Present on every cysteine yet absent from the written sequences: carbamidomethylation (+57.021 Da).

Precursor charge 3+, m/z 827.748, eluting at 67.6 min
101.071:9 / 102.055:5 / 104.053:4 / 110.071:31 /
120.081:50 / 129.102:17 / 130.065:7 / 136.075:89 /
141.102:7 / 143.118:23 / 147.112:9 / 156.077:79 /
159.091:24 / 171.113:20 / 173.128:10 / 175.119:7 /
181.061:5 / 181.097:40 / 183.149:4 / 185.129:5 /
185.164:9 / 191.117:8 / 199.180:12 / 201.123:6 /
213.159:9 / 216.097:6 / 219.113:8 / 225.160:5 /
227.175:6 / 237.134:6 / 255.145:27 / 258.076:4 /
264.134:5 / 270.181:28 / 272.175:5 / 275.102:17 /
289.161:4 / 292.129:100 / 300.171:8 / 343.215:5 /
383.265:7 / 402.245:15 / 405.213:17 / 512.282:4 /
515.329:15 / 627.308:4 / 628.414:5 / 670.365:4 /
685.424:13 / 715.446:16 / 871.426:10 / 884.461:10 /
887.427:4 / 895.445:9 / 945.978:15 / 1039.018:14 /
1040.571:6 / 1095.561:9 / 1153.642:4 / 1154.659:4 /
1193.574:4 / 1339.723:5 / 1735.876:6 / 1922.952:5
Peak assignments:
y1 +H 156.077
y2 +V 255.145
y8 884.461
y9 +R 1040.571
y10 +L 1153.642
y11 +W 1339.723
y11^2 670.365
y15^2 895.445
y16^2 +T 945.978
y17^2 +W 1039.018
y18^2 +I 1095.561
b2 +YQ 292.129
b3 +I 405.213
y2-H2O 237.134
b2-NH3 275.102
a2 264.134
internal-TV-CO 173.128
internal-TV 201.123
internal-IW-CO 272.175
internal-IW 300.171
imm(Q) 101.071
imm(H) 110.071
imm(F) 120.081
imm(Y) 136.075
imm(W) 159.091
Likeliest peptide: YQIWTSFTDWLRPGFQTVVH
Estimated probability: 99%
PTMs: none
Formula: C119H165N29O30
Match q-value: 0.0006
Measured neutral mass: 2480.222 Da
Order not fixed by the main ion series: Y1-Q2, S6-D9, P13-V18

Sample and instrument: The enzyme used for digestion was trypsin. The data come from Q Exactive HF-X.